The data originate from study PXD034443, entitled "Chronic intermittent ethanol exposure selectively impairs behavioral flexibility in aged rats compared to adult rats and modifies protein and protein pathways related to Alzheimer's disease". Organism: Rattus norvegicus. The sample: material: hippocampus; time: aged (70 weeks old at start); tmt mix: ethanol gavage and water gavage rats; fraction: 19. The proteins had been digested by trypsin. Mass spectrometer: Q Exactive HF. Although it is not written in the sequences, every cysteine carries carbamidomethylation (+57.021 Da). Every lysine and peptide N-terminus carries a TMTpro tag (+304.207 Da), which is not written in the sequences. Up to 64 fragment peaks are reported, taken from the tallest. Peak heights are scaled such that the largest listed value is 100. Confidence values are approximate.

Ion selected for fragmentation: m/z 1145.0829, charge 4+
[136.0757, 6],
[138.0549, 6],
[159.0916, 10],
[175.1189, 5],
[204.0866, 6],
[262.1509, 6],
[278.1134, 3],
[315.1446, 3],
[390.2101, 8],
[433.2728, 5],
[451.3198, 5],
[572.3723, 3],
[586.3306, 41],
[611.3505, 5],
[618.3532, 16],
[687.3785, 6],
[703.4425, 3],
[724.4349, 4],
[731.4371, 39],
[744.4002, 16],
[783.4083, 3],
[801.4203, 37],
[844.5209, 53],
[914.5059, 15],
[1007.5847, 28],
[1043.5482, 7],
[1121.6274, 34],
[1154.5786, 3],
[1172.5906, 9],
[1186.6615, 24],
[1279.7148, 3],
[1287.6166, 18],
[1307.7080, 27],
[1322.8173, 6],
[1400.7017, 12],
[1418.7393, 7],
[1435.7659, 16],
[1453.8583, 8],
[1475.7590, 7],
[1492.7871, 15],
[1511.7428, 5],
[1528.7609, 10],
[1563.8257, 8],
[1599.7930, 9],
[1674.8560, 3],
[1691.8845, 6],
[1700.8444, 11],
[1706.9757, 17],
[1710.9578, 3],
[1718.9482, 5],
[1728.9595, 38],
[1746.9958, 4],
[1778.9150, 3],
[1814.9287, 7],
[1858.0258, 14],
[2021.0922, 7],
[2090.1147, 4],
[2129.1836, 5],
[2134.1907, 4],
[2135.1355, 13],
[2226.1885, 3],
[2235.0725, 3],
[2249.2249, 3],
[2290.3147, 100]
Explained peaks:
136.0757	imm(Y)
159.0916	imm(W)
175.1189	y1
262.1509	y2
278.1134	YN internal
315.1446	WQ internal
390.2101	y3
433.2728	b1
586.3306	y5
618.3532	b3
687.3785	y6
703.4425	a4
731.4371	b4
744.4002	y7
783.4083	y8-H2O
801.4203	y8
844.5209	b5
914.5059	y9
1007.5847	b6
1043.5482	y10
1121.6274	b7
1154.5786	y11-H2O
1172.5906	y11
1279.7148	a8
1287.6166	y12
1307.7080	b8
1400.7017	y13
1418.7393	b9-NH3
1435.7659	b9
1475.7590	b10-NH3
1492.7871	b10
1511.7428	y14-NH3
1528.7609	y14
1563.8257	b11
1599.7930	y15
1674.8560	b12-NH3
1691.8845	b12
1700.8444	y16
1778.9150	b13
2235.0725	b17-NH3
Possible identities:
  QGQIIYNWQGAQSTQDEVAASAILTAQLDEELGGTPVQSR, 0.99
Elemental formula: C191[13C]7H315N53[15N]2O69
Monoisotopic mass: 4576.3006 Da
Cleavages seen: 27 of 39
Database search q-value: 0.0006
Observed mass: 4576.302 Da